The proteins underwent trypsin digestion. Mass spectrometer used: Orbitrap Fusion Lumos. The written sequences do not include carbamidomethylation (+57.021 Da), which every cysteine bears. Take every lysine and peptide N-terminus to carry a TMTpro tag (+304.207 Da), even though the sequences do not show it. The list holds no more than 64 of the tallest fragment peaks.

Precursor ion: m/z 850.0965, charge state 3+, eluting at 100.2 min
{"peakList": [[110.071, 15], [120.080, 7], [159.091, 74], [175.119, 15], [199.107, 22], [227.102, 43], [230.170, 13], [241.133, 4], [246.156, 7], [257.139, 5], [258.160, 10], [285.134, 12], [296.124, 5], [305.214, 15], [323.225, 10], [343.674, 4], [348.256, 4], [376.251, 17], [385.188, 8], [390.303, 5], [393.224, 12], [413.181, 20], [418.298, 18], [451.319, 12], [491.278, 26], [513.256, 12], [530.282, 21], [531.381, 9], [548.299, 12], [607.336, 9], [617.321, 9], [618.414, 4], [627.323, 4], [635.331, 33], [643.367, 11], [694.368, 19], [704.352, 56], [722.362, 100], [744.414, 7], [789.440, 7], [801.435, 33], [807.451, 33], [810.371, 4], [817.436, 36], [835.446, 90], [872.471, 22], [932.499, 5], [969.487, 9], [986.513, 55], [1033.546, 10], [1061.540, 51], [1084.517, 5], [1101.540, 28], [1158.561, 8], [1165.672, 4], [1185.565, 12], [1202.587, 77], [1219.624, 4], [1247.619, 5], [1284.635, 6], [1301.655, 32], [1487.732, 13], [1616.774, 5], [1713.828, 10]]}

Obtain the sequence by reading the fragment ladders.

Neutral precursor mass: 2547.268 Da, from m/z 850.0965 at charge 3+.

The y-ion series, read from the C-terminus, with a start of 19.018 (water plus a proton):
y1 175.119: +156.101 = R
y2 246.156: +71.037 = A
y3 393.224: +147.068 = F
y4 530.282: +137.058 = H
y5 643.367: +113.085 = L/I
y6 744.414: +101.047 = T
y7 801.435: +57.021 = G
y8 872.471: +71.036 = A
y9 986.513: +114.042 = N
y10 1101.540: +115.027 = D
y11 1202.587: +101.047 = T
y12 1301.655: +99.068 = V
y13 1487.732: +186.077 = W
y14 1616.774: +129.042 = E
y15 1713.828: +97.054 = P
Interval from the last y ion to the full peptide (MH+): 834.45 = a gap, left open

b series (read from the N-terminus; start 1.007, a proton):
b1 376.251: +375.244 = A with the terminal +304.21
b2 491.278: +115.027 = D
b3 548.299: +57.021 = G
b4 635.331: +87.032 = S
b5 722.362: +87.031 = S
b6 835.446: +113.084 = L/I
b7 932.499: +97.053 = P
b8 1061.540: +129.041 = E
b9 1247.619: +186.079 = W

Answer: the peptide is ADGSSLPEWVTDNAGTLHFAR, with calculated mass 2547.268 Da. These steps cannot tell L from I.

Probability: 99%
Annotation:
* 110.071 = imm H
* 120.080 = imm F
* 159.091 = imm W
* 175.119 = y1+
* 199.107 = internal PE-CO
* 227.102 = internal PE
* 246.156 = y2+
* 257.139 = internal HF-CO
* 285.134 = internal HF
* 305.214 = tag ion
* 348.256 = a1+
* 376.251 = b1+
* 393.224 = y3+
* 413.181 = internal PEW
* 491.278 = b2+
* 513.256 = y4-NH3+
* 530.282 = y4+
* 548.299 = b3+
* 607.336 = a4+
* 617.321 = b4-H2O+
* 635.331 = b4+
* 643.367 = y5+
* 694.368 = a5+
* 704.352 = b5-H2O+
* 722.362 = b5+
* 744.414 = y6+
* 801.435 = y7+
* 807.451 = a6+
* 817.436 = b6-H2O+
* 835.446 = b6+
* 872.471 = y8+
* 932.499 = b7+
* 969.487 = y9-NH3+
* 986.513 = y9+
* 1033.546 = a8+
* 1061.540 = b8+
* 1084.517 = y10-NH3+
* 1101.540 = y10+
* 1185.565 = y11-NH3+
* 1202.587 = y11+
* 1219.624 = a9+
* 1247.619 = b9+
* 1284.635 = y12-NH3+
* 1301.655 = y12+
* 1487.732 = y13+
* 1616.774 = y14+
* 1713.828 = y15+